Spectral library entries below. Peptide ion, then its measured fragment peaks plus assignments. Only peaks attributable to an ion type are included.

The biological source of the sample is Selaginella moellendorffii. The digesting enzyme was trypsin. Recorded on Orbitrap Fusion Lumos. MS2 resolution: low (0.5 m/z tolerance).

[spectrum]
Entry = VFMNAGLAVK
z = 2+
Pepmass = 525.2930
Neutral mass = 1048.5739
803.6  100% <y8>
672.6  25% <y7>
247.2  16% <b2>
516.8  16% <parent-H2O^2+>
487.5  14% <y5>
476.0  13% <y9^2+>
219.2  12% <a2>
673.5  11% <y7 isotope>
558.5  10% <y6>
950.7  8% <y9>
903.7  8% <b9>
402.5  7% <y8^2+>
886.6  6% <b9-NH3>
492.4  5% <b4>
563.4  5% <b5>
951.7  4% <y9 isotope>
904.7  4% <b9 isotope>
317.3  4% <y3>
787.6  4% <b8-NH3>
559.5  3% <y6 isotope>
488.5  3% <y5 isotope>
887.6  3% <b9-NH3 isotope>
Confidence: very strong, 99%